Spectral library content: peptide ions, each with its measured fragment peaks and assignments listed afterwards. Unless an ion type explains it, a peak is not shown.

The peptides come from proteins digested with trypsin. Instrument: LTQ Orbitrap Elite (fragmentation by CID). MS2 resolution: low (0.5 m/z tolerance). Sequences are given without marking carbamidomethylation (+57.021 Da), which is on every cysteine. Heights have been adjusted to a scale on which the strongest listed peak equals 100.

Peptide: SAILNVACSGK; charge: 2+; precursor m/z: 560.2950
187.15 12 y2-NH3
272.16 31 b3
385.27 22 b4
451.28 42 y4
481.43 60 y9(2+)
499.34 16 b5
522.19 94 y5
523.32 27 y5 M+1
581.37 22 b6-NH3
598.40 25 b6
621.36 32 y6
652.39 19 b7-NH3
735.38 100 y7
736.39 31 y7 M+1
848.47 52 y8
849.47 15 y8 M+1
961.58 12 y9
Conf.: 99%

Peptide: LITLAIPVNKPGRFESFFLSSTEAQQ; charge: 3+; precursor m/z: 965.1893
512.26 4 b5
625.43 9 b6
626.51 4 b6 M+1
750.37 7 y7
751.45 3 y7 M+1
863.50 6 y8
864.68 3 y8 M+1
1010.62 3 y9
1016.39 9 b18(2+)
1072.93 34 b19(2+)
1116.41 17 b20(2+)
1135.34 100 y20(2+)
1191.87 20 y21(2+)
1227.34 14 y22(2+)
1244.63 3 y11
1310.57 20 b24(2+)
1334.49 14 y24(2+)
1374.54 28 b25(2+)
1520.72 4 y13
Conf.: 99%

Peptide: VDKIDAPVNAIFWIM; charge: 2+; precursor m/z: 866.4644
571.40 18 b5
596.43 13 y4
624.30 8 b6-H2O
642.41 100 b6
735.55 47 b13(2+)
780.56 8 y6
792.09 73 b14(2+)
1023.66 16 b10
1024.63 10 b10 M+1
1073.63 11 y9-NH3
1090.60 74 y9
1091.66 15 y9 M+1
1119.69 11 b11-NH3
1136.70 48 b11
1137.74 8 b11 M+1
1161.65 21 y10
1162.71 9 y10 M+1
1283.73 44 b12
1284.87 12 b12 M+1
1469.95 28 b13
Conf.: 99%

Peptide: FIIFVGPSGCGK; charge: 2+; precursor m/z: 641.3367
233.16 9 a2
261.04 16 b2
374.24 12 b3
421.19 3 y4
493.24 8 a4
511.32 17 y10(2+)
521.27 12 b4
522.34 4 b4 M+1
592.35 22 a5
605.25 39 y6
606.19 14 y6 M+1
662.27 100 y7
663.25 27 y7 M+1
677.42 14 b6
678.37 4 b6 M+1
761.33 32 y8
762.32 9 y8 M+1
908.41 29 y9
909.44 13 y9 M+1
1021.49 21 y10
1022.53 9 y10 M+1
Conf.: 99%